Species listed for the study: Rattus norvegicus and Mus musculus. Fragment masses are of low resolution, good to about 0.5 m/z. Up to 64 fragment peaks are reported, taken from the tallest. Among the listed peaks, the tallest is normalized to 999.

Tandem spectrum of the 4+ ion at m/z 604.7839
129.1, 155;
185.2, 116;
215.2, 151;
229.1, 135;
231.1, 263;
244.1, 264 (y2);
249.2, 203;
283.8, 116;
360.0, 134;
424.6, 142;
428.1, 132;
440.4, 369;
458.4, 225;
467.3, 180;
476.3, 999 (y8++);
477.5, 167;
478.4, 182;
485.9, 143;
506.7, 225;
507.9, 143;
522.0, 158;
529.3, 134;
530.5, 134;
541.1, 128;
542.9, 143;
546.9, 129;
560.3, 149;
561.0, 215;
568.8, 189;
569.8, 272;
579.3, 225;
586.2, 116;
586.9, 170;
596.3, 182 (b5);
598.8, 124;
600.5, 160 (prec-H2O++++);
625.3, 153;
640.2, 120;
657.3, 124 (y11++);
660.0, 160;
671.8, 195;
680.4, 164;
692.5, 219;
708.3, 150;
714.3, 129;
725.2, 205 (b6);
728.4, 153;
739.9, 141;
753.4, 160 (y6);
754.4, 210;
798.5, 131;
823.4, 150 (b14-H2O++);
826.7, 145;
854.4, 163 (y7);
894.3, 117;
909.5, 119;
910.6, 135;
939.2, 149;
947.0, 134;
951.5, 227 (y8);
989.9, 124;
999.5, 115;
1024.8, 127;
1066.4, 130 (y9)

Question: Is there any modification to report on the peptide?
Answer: Yes. Present: oxidation on M4.

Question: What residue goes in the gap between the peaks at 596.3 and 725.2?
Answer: A residue mass of 129.0, that of glutamate (E), matches the observed gap of 128.9.

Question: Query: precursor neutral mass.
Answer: That works out to 2415.106 Da: (m/z − 1.00728) × 4.

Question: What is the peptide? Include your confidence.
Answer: EFTM[Oxidation]AEIEHFVDPTEKDHPK
How sure: secure, 99%
Competing matches: n/a

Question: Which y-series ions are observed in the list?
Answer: y2, y6, y7, y8, y9 and y11.

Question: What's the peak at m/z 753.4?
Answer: Peak m/z 753.4 -> y6: the last 6 residues (EKDHPK), charge 1+.

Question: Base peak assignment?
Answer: Peak m/z 476.3 -> y8++: the last 8 residues (PTEKDHPK), charge 2+.

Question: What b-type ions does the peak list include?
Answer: b5 and b6.